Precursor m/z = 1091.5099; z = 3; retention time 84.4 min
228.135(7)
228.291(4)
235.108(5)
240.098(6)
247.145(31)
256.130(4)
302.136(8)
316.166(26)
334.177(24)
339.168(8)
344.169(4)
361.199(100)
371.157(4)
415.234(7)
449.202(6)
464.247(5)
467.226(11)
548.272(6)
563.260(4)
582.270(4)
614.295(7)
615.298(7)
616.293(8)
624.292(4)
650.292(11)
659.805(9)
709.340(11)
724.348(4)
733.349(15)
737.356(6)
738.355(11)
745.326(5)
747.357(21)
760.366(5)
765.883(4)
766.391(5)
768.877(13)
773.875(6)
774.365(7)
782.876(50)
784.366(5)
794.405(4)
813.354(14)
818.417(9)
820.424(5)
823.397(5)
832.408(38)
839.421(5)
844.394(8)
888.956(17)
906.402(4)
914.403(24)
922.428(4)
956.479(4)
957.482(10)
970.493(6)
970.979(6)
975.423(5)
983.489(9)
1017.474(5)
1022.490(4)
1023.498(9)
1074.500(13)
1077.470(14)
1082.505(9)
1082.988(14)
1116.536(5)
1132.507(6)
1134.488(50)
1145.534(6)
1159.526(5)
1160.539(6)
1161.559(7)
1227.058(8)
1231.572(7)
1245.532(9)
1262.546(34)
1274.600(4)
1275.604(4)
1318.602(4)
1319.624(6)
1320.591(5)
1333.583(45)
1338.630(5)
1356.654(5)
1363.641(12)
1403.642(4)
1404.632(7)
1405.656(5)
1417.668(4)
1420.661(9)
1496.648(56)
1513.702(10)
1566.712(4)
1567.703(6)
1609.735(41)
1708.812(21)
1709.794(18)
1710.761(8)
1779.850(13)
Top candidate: VFSVDSK(cam)YGQSTHAVIYAQGYTYSSDWR
Assignment confidence: 0.90
Modified residues: carbamidomethylation on K7; Molecular formula: C148H210N38O47; Calculated monoisotopic mass: 3271.5211 Da; Precursor mass error: -4.0 ppm; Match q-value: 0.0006
Peak annotations: 235.108 [internal-FS] | 247.145 [b(2)] | 302.136 [internal-SVD] | 316.166 [b(3)-H2O] | 334.177 [b(3)] | 344.169 [y(2)-NH3] | 361.199 [y(2)] | 415.234 [b(4)-H2O] | 449.202 [internal-FSVD] | 548.272 [b(5)] | 563.260 [y(4)] | 650.292 [y(5)] | 738.355 [b(13)-H2O++] | 747.357 [b(13)++] | 773.875 [b(14)-H2O++] | 774.365 [b(14)-NH3++] | 782.876 [b(14)++] | 813.354 [y(6)] | 820.424 [b(7)] | 823.397 [b(15)-H2O++] | 832.408 [b(15)++] | 888.956 [b(16)++] | 914.403 [y(7)] | 970.493 [b(17)++] | 983.489 [b(8)] | 1022.490 [b(9)-H2O] | 1077.470 [y(8)] | 1134.488 [y(9)] | 1145.534 [y(20)++] | 1227.058 [y(21)++] | 1245.532 [y(10)-NH3] | 1262.546 [y(10)] | 1319.624 [y(22)++] | 1333.583 [y(11)] | 1338.630 [b(12)-H2O] | 1356.654 [b(12)] | 1420.661 [y(24)++] | 1496.648 [y(12)] | 1513.702 [y(26)++] | 1609.735 [y(13)] | 1708.812 [y(14)] | 1779.850 [y(15)]

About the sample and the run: The origin of the sample is Bombyx mori. The sample: material: whole animal; time: egg, freshly laid (white); stage: egg. Proteins were subjected to digestion with trypsin. Recorded with HCD fragmentation (instrument: Orbitrap Exploris 480).